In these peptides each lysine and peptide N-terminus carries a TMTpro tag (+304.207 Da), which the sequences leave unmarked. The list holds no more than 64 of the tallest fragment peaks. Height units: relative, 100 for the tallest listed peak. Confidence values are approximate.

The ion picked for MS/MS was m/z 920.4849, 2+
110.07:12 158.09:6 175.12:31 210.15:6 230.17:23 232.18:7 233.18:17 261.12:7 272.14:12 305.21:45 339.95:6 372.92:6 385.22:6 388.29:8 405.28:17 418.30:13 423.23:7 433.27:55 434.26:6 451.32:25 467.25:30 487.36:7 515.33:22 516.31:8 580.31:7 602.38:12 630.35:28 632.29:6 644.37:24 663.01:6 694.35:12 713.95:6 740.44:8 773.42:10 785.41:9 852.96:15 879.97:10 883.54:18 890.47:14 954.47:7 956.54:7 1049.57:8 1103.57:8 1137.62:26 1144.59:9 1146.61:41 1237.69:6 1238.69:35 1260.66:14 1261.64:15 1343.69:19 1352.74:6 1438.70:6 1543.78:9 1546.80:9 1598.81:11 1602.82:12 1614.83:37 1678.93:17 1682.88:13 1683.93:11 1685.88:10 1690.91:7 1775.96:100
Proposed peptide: QM[Oxidation]NPYIEEILNR, high
Precursor mass error: +1.7 ppm
Explained intensity: 41%
Protein's organism: Mus musculus
Observed mass: 1838.955 Da
Explained peaks: 175.12 [y1] | 515.33 [y4] | 644.37 [y5] | 773.42 [y6] | 1049.57 [y8] | 1146.61 [y9] | 1260.66 [y10] | 433.27 [b1] | 580.31 [b2] | 694.35 [b3] | 954.47 [b5] | 1438.70 [b9] | 158.09 [y1-NH3] | 272.14 [y2-NH3] | 385.22 [y3-NH3] | 1343.69 [y11-CH4SO] | 516.31 [b2-CH4SO] | 630.35 [b3-CH4SO] | 890.47 [b5-CH4SO] | 1261.64 [b8-CH4SO] | 405.28 [a1] | 632.29 [int PYIEE] | 305.21 [cleaved tag]

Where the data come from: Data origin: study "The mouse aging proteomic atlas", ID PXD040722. The origin of the sample is Mus musculus. Conditions of this sample: strain: C57BL/6J; genotype: wild type; mixed in run: ages 6, 15, 24 and 30 months. Digested with trypsin. MS/MS acquired on Orbitrap Fusion Lumos.